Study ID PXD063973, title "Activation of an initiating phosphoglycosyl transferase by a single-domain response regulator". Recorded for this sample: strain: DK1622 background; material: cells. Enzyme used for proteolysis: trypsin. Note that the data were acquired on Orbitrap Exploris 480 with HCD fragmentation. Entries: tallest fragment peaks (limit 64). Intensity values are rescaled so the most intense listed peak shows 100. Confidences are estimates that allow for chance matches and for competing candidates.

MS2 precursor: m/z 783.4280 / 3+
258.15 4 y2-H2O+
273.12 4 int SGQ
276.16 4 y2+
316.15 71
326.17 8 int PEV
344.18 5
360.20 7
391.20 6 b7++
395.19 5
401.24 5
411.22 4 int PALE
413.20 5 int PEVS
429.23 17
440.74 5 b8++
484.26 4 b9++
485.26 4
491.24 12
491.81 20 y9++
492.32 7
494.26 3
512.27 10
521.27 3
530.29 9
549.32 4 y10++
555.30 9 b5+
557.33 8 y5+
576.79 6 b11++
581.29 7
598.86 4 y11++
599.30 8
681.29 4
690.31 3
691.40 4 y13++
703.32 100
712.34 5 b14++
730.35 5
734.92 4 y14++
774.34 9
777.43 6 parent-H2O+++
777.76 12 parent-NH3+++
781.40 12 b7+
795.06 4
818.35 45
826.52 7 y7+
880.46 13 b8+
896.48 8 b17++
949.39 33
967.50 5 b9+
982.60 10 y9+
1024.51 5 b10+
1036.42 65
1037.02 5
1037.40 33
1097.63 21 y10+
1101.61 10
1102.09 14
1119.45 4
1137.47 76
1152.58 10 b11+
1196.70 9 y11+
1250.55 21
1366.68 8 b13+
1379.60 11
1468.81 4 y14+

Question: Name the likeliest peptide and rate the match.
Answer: GRLNNPEVSGQVDGVLRPALEK
Match probability: 99%
Alternative assignments: none close
Probably mixed in: SVELTSMDPDMQGR (2+, m/z 783.35): b3+ 316.15, y3+ 360.20, b4+ 429.23, y4+ 491.24, b5+ 530.29, y6+ 703.32, y7+ 818.35, y8+ 949.39, y9+ 1036.42, y10+ 1137.47, y11+ 1250.55, y12+ 1379.60